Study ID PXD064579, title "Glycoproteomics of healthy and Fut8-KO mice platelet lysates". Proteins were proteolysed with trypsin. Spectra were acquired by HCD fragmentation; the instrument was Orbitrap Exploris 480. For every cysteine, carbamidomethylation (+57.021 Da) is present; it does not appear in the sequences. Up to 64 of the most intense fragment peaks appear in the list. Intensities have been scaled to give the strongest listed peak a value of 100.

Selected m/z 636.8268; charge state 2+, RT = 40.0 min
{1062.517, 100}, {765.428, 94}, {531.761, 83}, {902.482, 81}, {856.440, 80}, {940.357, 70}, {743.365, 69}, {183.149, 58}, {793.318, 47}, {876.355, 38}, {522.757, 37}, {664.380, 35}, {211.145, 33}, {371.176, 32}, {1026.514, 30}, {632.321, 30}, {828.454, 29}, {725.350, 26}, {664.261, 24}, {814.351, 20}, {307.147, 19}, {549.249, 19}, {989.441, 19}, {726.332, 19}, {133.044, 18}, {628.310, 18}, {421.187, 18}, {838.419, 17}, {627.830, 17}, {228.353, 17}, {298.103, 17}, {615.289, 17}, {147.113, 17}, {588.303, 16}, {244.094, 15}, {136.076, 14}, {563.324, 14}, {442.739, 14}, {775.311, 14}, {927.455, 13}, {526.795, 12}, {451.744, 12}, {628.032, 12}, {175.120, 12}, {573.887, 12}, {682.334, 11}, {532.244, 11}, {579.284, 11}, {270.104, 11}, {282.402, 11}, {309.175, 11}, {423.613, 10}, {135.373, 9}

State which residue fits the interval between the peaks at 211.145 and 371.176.
A gap of 160.031 fits cysteine (C) with carbamidomethylation, residue mass 160.031.

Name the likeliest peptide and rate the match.
PICHTTGAFLR, probability 0.99

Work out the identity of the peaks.
133.044 immonium C(cam); 175.120 y1; 183.149 a2; 211.145 b2; 371.176 b3; 442.739 y8-H2O++; 451.744 y8++; 522.757 y9-H2O++; 531.761 y9++; 563.324 y5; 588.303 y10++; 627.830 prec-H2O++; 628.310 prec-NH3++; 664.380 y6; 765.428 y7; 902.482 y8; 1062.517 y9

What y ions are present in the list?
y1, y5, y6, y7, y8, y9 and y10.